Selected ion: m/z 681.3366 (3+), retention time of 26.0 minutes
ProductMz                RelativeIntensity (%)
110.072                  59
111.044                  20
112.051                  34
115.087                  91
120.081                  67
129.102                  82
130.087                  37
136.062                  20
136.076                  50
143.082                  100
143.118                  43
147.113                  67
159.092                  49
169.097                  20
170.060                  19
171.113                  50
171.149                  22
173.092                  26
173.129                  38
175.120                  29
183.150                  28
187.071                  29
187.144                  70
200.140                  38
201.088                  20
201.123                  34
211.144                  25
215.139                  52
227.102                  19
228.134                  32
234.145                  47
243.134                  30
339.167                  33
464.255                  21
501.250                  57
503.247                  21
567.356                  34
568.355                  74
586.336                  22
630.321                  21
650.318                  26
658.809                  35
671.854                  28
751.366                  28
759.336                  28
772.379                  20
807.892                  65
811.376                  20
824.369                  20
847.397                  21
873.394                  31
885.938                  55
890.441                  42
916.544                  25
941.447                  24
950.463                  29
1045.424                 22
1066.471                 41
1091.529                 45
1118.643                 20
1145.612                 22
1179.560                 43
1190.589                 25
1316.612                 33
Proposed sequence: AAEGVANLHLDEATGEMVSK 99%
PTMs: none
Calculated mass: 2040.9786 Da
Error: +4.6 ppm
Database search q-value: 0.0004
From protein: Lysine--tRNA ligase, cytoplasmic (KRS1, P15180)
Taxon: Saccharomyces cerevisiae
Order not shown by the fragments: G4-V5, N7-L8, D11-A13, G15-E16, M17-V18
Ion assignments: 110.07 immonium H, 115.09 a2, 129.10 y1-18, 130.09 y1-17, 143.08 b2, 147.11 y1, 228.13 internal-GVA, 234.15 y2, 464.26 y4, 650.32 y6, 658.81 y12(2+), 751.37 y7, 772.38 y14(2+), 807.89 y15(2+), 885.94 y17(2+), 941.45 y18-18(2+), 950.46 y18(2+), 1066.47 y10, 1179.56 y11, 1316.61 y12

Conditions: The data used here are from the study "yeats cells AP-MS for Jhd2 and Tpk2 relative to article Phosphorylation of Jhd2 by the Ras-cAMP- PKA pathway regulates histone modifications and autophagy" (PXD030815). Sample origin: Saccharomyces cerevisiae. Proteins were proteolysed with trypsin. The peptide ions were fragmented by HCD; the mass spectrometer was Q Exactive HF.